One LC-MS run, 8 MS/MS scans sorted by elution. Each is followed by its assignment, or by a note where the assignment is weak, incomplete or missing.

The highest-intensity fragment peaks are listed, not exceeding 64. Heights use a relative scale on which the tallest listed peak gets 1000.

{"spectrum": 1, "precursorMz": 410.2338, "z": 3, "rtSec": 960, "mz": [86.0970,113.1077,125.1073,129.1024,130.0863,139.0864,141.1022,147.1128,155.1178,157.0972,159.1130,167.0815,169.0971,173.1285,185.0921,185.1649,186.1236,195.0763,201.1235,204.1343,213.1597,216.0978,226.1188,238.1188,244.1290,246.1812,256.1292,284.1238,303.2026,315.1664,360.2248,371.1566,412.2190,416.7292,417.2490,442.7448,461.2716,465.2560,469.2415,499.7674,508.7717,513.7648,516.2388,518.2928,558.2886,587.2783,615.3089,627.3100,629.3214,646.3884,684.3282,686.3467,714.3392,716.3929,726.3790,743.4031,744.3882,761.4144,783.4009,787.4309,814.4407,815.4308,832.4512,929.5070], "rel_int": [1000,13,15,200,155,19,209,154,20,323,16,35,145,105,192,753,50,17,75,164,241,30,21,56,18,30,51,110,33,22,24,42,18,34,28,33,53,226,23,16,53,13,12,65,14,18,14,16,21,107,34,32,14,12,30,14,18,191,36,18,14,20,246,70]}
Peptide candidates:
* VLSPADK(cam)TNVK	moderate, 70%
* something unlisted	very weak, 30%
Assignments: 147.11 y1, 246.18 y2, 360.22 y3, 461.27 y4, 646.39 y5, 761.41 y6, 832.45 y7, 416.73 y7(2+), 929.51 y8, 465.26 y8(2+), 508.77 y9(2+), 213.16 b2, 129.10 y1-H2O, 130.09 y1-NH3, 743.40 y6-H2O, 744.39 y6-NH3, 814.44 y7-H2O, 815.43 y7-NH3, 499.77 y9-H2O(2+), 185.16 a2, 141.10 PA-CO internal, 157.10 SP-CO internal, 167.08 SP-H2O internal, 169.10 PA internal, 173.13 LS-CO internal, 185.09 SP internal, 201.12 LS internal, 216.10 TN internal, 238.12 SPA-H2O internal, 256.13 SPA internal, 284.12 PAD internal, 315.17 TNV internal, 371.16 SPAD internal, 469.24 PADK(cam) internal, 516.24 DK(cam)TN internal, 684.33 PADK(cam)TN internal, 86.10 immonium L/I

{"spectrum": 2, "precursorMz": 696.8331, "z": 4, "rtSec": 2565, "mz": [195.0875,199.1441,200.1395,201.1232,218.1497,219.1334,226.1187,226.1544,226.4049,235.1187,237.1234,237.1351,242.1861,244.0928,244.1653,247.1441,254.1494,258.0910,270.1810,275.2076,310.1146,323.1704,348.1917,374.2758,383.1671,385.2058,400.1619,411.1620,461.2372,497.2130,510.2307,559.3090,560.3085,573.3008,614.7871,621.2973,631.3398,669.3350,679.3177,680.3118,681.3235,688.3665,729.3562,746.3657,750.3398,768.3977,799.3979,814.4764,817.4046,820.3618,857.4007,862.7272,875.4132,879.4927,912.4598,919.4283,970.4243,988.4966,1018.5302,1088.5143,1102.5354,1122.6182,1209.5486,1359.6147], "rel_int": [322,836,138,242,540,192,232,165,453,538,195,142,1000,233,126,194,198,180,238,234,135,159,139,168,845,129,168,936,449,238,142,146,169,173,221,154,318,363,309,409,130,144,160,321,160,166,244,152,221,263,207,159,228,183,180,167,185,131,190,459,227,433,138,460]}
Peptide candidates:
* VVTDGHPLEGYKEPC(cam)GGLEDAVNEAK	strong, 90%
Assignments: 218.15 y2, 461.24 y4, 560.31 y5, 631.34 y6, 746.37 y7, 875.41 y8, 988.50 y9, 1102.54 y11, 1359.61 y13, 680.31 y13(2+), 1088.51 y20(2+), 862.73 y24(3+), 199.14 b2, 200.14 y2-H2O, 201.12 y2-NH3, 857.40 y8-H2O, 310.11 DGH internal, 411.16 TDGH internal, 688.37 PLEGYK internal

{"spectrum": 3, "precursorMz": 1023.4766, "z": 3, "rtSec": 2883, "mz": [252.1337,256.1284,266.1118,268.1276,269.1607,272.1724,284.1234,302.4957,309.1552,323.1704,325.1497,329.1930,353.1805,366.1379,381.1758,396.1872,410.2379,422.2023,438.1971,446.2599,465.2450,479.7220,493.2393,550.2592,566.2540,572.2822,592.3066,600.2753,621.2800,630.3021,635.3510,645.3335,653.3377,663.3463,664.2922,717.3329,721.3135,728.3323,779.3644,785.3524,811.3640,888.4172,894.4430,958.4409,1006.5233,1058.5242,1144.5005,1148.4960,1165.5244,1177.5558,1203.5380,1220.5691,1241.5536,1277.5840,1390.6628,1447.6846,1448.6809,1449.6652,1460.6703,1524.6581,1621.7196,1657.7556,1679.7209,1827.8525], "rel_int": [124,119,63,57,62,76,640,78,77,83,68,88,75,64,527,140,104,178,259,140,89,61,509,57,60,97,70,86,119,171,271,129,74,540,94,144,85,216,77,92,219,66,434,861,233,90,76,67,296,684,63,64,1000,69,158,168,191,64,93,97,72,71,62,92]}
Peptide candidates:
* GLP(ox)GPPGAP(ox)GPQGFQGPPGEPGEP(ox)GASGPM(ox)GPR	very weak, 25%
* GLP(ox)GPPGAP(ox)GPQGFQGPPGEPGEP(ox)GASGP(ox)MGPR	very weak, 10%
* something unlisted	moderate, 65%
Too few site-determining ions to place the modification firmly.
Assignments (first sequence): 272.17 y2, 329.19 y3, 630.30 y6, 717.33 y7, 958.44 y10, 479.72 y10(2+), 1144.50 y12, 1241.55 y13, 621.28 y13(2+), 1524.66 y16, 1621.72 y17, 811.36 y17(2+), 1203.54 y25(2+), 1449.67 y31(2+), 592.31 b7, 663.35 b8, 1058.52 b12, 1390.66 b15, 1447.68 b16, 1827.85 b20, 653.34 y7-CH4SO, 894.44 y10-CH4SO, 1177.56 y13-CH4SO, 1460.67 y16-CH4SO, 779.36 y17-CH4SO(2+), 323.17 b4-H2O, 645.33 b8-H2O, 635.35 a8, 252.13 GPP internal, 266.11 PGE-H2O internal, 268.13 P(ox)GP internal, 284.12 PGE internal, 309.16 GPPG internal, 381.18 PPGE internal, 396.19 P(ox)GPQ internal, 422.20 P(ox)GPPG internal, 438.20 PGEPG internal, 493.24 P(ox)GPPGA internal, 600.28 P(ox)GPQGF internal, 1448.68 b16+i

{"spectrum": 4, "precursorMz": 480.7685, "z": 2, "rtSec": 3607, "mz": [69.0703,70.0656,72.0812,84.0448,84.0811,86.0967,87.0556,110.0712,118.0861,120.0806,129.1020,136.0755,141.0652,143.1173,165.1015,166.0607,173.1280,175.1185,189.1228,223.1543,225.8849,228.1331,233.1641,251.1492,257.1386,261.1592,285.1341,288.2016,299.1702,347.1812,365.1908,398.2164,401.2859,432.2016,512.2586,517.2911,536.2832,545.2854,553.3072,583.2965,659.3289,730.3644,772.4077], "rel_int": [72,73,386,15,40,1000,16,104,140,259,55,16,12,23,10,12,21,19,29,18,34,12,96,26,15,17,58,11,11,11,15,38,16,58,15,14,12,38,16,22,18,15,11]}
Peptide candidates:
* IFFHLNAV	weak, 60%
* something unlisted	weak, 40%
Assignments: 118.09 y1, 189.12 y2, 553.31 y5, 261.16 b2, 545.29 b4, 772.41 b6, 536.28 y5-NH3, 233.16 a2, 517.29 a4, 223.15 HL-CO internal, 228.13 LN internal, 251.15 HL internal, 257.14 FH-CO internal, 285.13 FH internal, 299.17 LNA internal, 365.19 HLN internal, 398.22 FHL internal, 432.20 FFH internal, 512.26 FHLN internal, 72.08 immonium V, 86.10 immonium L/I, 87.06 immonium N, 110.07 immonium H, 120.08 immonium F

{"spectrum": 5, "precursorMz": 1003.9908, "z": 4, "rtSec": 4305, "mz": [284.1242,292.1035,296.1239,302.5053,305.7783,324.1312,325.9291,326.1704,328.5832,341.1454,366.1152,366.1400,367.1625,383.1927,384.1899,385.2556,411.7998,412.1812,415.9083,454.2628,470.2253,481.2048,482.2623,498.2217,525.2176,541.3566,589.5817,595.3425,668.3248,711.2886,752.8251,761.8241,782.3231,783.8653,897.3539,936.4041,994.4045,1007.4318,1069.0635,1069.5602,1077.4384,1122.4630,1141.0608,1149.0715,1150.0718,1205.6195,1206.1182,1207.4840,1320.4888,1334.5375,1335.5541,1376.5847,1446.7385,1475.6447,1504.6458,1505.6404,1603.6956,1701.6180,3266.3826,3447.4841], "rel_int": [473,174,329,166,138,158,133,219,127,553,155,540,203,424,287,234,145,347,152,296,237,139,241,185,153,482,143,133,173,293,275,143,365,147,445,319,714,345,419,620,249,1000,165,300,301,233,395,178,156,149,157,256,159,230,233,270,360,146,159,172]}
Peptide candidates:
* (cam)-APDAGGC(cam)LHADPDLGVLC(cam)PTGC(cam)QLQEALLQQERPIR	very weak, 25%
* APDAGGC(cam)LH(cam)ADPDLGVLC(cam)PTGC(cam)QLQEALLQQERPIR	very weak, 5%
* something unlisted	moderate, 70%
Too few site-determining ions to place the modification firmly.
Assignments (first sequence): 385.26 y3, 541.36 y4, 1069.06 y18(2+), 1149.07 y19(2+), 1205.62 y20(2+), 341.15 b3, 412.18 b4, 936.40 b9, 1007.43 b10, 1122.46 b11, 1334.54 b13, 1504.65 b15, 752.83 b15(2+), 1603.70 b16, 384.19 a4, 284.12 PDA internal, 324.13 HAD internal, 326.17 PDL internal, 383.19 PDLG internal, 482.26 PDLGV internal, 595.34 PDLGVL internal, 1069.56 y18(2+)+i, 1206.12 y20(2+)+i, 1505.64 b15+i

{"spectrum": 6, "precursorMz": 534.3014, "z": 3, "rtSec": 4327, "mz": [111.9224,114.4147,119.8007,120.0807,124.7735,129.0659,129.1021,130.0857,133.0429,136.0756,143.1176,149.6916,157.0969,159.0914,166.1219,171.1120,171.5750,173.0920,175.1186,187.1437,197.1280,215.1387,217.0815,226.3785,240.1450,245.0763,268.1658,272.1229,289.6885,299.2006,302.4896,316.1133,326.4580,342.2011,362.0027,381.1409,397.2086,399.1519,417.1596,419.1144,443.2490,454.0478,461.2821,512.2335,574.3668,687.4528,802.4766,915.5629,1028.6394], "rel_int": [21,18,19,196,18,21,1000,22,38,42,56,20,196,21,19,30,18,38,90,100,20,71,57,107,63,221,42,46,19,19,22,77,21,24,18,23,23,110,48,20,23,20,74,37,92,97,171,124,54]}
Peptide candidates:
* GVDEATIIDILTK(cam)R	moderate, 75%
* something unlisted	very weak, 25%
Assignments: 175.12 y1, 461.28 y3, 574.37 y4, 687.45 y5, 802.48 y6, 915.56 y7, 1028.64 y8, 157.10 b2, 272.12 b3, 129.10 a2, 173.09 AT internal, 187.14 TI-CO internal, 197.13 TI-H2O internal, 215.14 TI internal, 217.08 DE-CO internal, 245.08 DE internal, 316.11 DEA internal, 342.20 IID internal, 417.16 DEAT internal, 443.25 TIID internal

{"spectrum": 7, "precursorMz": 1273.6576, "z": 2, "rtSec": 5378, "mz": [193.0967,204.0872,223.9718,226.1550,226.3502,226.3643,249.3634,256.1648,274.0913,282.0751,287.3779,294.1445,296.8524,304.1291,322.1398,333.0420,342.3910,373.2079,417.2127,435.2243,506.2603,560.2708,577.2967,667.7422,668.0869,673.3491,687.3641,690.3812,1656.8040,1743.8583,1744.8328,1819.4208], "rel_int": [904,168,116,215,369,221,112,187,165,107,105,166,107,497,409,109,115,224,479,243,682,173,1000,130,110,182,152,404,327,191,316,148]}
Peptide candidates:
* (cam)-YTIAALLSPYSYSTTAVVTNPKE	weak, 40%
* something unlisted	weak, 60%
Assignments: 373.21 y3, 687.36 y6, 1656.80 y15, 322.14 b2, 435.22 b3, 506.26 b4, 577.30 b5, 690.38 b6, 304.13 b2-H2O, 417.21 b3-H2O, 193.10 a1, 294.14 a2, 226.16 PK internal, 256.16 IAA internal

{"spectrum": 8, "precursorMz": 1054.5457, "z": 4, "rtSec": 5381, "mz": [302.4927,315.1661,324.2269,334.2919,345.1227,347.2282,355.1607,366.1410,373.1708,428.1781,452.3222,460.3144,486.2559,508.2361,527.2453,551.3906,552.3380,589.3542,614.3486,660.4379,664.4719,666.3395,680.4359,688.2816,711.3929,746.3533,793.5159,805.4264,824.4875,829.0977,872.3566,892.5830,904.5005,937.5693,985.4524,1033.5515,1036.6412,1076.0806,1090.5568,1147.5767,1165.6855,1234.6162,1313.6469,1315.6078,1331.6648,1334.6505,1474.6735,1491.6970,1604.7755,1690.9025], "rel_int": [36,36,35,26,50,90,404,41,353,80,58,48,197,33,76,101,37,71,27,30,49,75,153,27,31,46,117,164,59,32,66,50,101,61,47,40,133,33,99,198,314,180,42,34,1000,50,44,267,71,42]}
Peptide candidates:
* (cam)-DTVIKPLLVEPEGLEKETTFNSLLC(cam)PSGGEVSEELSLK	moderate, 65%
* something unlisted	very weak, 35%
Assignments: 347.23 y3, 460.31 y4, 589.35 y5, 805.43 y7, 904.50 y8, 1033.55 y9, 1090.56 y10, 1147.58 y11, 1234.62 y12, 1331.66 y13, 666.34 y13(2+), 1491.70 y14, 746.35 y14(2+), 1604.78 y15, 373.17 b3, 486.26 b4, 614.35 b5, 711.39 b6, 824.49 b7, 937.57 b8, 1036.64 b9, 1165.69 b10, 1690.90 b15, 1313.65 y13-H2O, 1474.67 y14-NH3, 355.16 b3-H2O, 315.17 NSL internal, 324.23 PLL internal, 345.12 C(cam)PS internal, 428.18 PSGGE internal, 452.32 IKPL internal, 527.25 PSGGEV internal, 552.34 PLLVE internal

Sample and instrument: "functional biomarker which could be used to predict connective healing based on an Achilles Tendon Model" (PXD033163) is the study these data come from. Sample organism: Homo sapiens. Sample details: material: Achilles tendon biopsy; clinical group: acute Achilles tendon rupture; method: C18 nanoLC, Q Exactive HF, data-dependent HCD. Enzyme: trypsin. Precursors were fragmented using HCD.